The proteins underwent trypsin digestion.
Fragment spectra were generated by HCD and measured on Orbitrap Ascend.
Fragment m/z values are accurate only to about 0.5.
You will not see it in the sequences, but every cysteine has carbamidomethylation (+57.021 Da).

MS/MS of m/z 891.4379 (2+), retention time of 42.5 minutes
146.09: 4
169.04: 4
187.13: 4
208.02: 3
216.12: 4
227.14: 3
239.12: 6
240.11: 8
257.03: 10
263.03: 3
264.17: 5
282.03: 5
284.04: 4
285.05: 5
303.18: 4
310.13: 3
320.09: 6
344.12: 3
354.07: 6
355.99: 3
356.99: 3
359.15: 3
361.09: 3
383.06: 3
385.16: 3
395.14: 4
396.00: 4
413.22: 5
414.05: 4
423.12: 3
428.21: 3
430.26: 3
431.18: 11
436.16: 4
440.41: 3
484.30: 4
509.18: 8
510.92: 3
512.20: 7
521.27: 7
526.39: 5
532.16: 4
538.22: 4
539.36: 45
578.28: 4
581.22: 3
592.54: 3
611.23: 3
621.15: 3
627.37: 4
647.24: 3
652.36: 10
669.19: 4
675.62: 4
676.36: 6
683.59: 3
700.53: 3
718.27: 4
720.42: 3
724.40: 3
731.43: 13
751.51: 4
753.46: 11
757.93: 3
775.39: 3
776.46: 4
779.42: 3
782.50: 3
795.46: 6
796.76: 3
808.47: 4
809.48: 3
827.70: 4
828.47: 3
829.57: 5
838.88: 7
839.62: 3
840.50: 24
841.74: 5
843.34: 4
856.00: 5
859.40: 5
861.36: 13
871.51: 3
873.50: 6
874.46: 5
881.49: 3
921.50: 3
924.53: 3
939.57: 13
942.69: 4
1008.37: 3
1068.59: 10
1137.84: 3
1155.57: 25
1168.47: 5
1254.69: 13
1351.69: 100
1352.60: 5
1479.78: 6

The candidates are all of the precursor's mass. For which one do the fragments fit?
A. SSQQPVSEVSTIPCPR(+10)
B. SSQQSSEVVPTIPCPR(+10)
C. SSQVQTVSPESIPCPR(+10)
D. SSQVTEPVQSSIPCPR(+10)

(A)
Count of matched b and y ions: 18 for A, 9 for B, 6 for C and 6 for D.

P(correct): 0.99
Annotated peaks: y2-H2O (264.17) | b3 (303.18) | b4-H2O (413.22) | b4 (431.18) | y4-H2O (521.27) | y4 (539.36) | b6 (627.37) | y5 (652.36) | y13-H2O++ (731.43) | y6 (753.46) | y7 (840.50) | b8 (843.34) | y8-H2O (921.50) | b9-H2O (924.53) | y8 (939.57) | y9 (1068.59) | y10 (1155.57) | y11 (1254.69) | y12 (1351.69) | y12 isotope (1352.60) | y13 (1479.78)